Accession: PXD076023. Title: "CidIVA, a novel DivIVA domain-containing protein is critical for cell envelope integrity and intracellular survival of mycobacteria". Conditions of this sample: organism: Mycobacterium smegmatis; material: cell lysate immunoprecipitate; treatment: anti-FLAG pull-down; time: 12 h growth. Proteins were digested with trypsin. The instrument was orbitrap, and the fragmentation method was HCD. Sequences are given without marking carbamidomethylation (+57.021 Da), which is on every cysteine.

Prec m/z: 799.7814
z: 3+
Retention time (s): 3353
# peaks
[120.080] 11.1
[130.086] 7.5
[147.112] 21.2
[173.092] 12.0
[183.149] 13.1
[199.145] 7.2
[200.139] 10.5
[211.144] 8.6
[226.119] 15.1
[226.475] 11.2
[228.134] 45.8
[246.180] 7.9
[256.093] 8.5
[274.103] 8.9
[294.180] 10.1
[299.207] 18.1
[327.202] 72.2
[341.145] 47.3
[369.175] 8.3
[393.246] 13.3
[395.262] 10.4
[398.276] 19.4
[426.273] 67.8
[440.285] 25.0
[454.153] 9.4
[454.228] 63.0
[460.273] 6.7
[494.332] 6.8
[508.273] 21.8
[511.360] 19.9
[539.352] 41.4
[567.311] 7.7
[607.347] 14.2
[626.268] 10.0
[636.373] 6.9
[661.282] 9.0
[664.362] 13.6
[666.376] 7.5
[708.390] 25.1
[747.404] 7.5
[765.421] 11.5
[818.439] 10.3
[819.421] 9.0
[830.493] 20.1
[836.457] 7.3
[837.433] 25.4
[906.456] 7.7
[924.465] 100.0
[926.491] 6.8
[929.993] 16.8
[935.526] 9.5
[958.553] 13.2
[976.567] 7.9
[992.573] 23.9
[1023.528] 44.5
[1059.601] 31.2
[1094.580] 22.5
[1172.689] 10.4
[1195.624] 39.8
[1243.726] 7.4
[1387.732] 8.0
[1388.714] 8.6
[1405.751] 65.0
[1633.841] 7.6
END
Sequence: GGIVVLPQDLPITAVSETVDFVK
Conf.: very strong, 99%
Calculated mass: 2396.3203 Da; Backbone bonds with an ion: 17 of 22; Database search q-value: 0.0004; Stretches of unproven order: G1-I3, P7-Q8, D9-L10, P11-I12
Assignments: 147.112 is y1 +K, 246.180 is y2 +V, 393.246 is y3 +F, 508.273 is y4 +D, 607.347 is y5 +V, 708.390 is y6 +T, 837.433 is y7 +E, 924.465 is y8 +S, 1023.528 is y9 +V, 1094.580 is y10 +A, 1195.624 is y11 +T, 1405.751 is y13 +PI, 1633.841 is y15 +DL, 929.993 is y17^2 +PQ, 228.134 is b3 +GGI, 327.202 is b4 +V, 426.273 is b5 +V, 539.352 is b6 +L, 992.573 is b10, 130.086 is y1-17, 819.421 is y7-18, 906.456 is y8-18, 454.228 is y8-17^2, 1387.732 is y13-18, 1388.714 is y13-17, 200.139 is a3, 299.207 is a4, 398.276 is a5, 511.360 is a6, 173.092 is internal TA, 183.149 is internal LP-28, 199.145 is internal VV, 211.144 is internal LP, 226.119 is internal PQ, 341.145 is internal PQD, 664.362 is internal PQDLPI, 120.080 is imm. F
Probable co-eluting peptide: DGTITGLAVEAGAAITQGTVLAEIK (3+), giving 274.103 is b3, 460.273 is y4, 830.493 is y8, 958.553 is y9, 1059.601 is y10, 1172.689 is y11, 1243.726 is y12